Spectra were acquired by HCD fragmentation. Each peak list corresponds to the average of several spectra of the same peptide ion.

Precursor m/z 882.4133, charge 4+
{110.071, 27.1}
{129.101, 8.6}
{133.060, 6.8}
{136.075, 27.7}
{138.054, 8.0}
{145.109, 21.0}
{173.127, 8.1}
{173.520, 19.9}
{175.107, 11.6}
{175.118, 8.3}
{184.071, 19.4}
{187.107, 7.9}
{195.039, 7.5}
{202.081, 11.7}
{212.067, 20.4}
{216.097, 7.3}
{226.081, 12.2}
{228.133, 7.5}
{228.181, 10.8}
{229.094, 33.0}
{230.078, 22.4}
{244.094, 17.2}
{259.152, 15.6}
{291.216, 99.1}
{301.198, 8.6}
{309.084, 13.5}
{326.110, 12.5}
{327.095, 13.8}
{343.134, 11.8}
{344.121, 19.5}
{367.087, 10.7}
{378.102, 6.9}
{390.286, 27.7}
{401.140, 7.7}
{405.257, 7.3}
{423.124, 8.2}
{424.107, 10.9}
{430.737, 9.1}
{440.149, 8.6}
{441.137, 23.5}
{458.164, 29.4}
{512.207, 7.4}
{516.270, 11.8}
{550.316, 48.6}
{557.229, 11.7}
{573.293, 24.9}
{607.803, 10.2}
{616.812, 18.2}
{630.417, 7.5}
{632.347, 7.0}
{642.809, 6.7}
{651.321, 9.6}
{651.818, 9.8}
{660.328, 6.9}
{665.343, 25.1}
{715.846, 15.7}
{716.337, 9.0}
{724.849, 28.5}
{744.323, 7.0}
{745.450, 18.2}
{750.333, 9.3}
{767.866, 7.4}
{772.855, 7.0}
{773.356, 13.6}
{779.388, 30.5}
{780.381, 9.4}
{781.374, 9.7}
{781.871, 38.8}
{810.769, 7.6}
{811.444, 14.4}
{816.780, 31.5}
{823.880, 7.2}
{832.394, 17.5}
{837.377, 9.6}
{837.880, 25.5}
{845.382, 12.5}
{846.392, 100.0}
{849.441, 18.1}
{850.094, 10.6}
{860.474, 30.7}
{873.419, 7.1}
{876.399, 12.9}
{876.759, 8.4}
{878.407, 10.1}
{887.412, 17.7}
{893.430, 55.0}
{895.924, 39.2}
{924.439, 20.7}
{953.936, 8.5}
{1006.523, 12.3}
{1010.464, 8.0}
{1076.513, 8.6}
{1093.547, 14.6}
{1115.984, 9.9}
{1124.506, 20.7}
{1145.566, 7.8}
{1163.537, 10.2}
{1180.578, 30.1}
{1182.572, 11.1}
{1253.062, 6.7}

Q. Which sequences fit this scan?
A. (itraq4)-NVK(itraq4)DDGNNSSENEVGGNNDVSSLNNDC(cam)VK(itraq4)
Confidence in the match: 0.99

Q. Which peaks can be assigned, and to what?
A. intact tag at 145.109, internal NS-18 at 184.071, internal VS at 187.107, internal NS at 202.081, internal EN-28 at 216.097, internal EN-18 at 226.081, internal LN at 228.133, internal NN at 229.094, internal ND at 230.078, internal EN at 244.094, b1 at 259.152, y1 at 291.216, internal GGNN at 343.134, internal NND at 344.121, y2 at 390.286, internal DGNN at 401.140, b5^2+ at 430.737, b7^2+ at 516.270, y3 at 550.316, b8^2+ at 573.293, b9-18^2+ at 607.803, b9^2+ at 616.812, b3 at 630.417, b10-18^2+ at 651.321, b10-17^2+ at 651.818, b10^2+ at 660.328, y4 at 665.343, b11-18^2+ at 715.846, b11-17^2+ at 716.337, b11^2+ at 724.849, b4 at 745.450, b12-17^2+ at 773.356, y5 at 779.388, y5 M+1 at 780.381, b12^2+ at 781.871, b13-17^2+ at 837.880, b13^2+ at 846.392, b5 at 860.474, y6-17 at 876.399, b14-17^2+ at 887.412, y6 at 893.430, b14^2+ at 895.924, b15^2+ at 924.439, y7 at 1006.523, y8-17 at 1076.513, y8 at 1093.547, b19-17^2+ at 1115.984, b19^2+ at 1124.506, y9 at 1180.578

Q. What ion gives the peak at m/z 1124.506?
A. Assignment for m/z 1124.506: b19^2+, i.e. the first 19 residues (NVKDDGNNSSENEVGGNND), charge 2+.